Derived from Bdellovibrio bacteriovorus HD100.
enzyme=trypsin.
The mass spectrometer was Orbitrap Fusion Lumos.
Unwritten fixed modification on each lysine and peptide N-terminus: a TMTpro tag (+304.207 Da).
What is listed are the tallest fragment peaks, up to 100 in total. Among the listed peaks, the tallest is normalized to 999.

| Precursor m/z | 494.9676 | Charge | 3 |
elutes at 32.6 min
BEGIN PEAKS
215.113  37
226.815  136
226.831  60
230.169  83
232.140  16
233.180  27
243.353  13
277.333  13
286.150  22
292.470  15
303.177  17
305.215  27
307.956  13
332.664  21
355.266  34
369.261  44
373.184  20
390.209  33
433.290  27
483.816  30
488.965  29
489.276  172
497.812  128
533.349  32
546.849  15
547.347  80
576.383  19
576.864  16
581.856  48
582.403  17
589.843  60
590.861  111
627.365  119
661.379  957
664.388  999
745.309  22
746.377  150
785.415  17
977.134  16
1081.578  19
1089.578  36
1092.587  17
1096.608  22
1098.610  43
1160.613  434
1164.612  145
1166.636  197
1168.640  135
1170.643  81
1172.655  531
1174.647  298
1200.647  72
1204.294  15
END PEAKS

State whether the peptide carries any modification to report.
No, none to report.

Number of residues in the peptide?
Residue count: 9.

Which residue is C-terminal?
Arginine (R)

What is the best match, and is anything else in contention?
KAGEVSAGR, probability 99%

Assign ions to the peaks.
215.11: y2-NH3
232.14: y2
286.15: y3-NH3
303.18: y3
305.22: tag ion
369.26: b1 2+
373.18: y4-NH3
390.21: y4
433.29: b3 2+
488.97: precursor-H2O 3+
489.28: y5
497.81: b4 2+
547.35: b5 2+
581.86: b6-H2O 2+
590.86: b6 2+
746.38: y8

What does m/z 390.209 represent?
The m/z 390.209 peak is y4, meaning the last 4 residues (SAGR), charge 1+.

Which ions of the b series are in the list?
b1, b3, b4, b5 and b6.

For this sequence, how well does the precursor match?
Theoretical m/z 494.9677; mass error -0.1 ppm.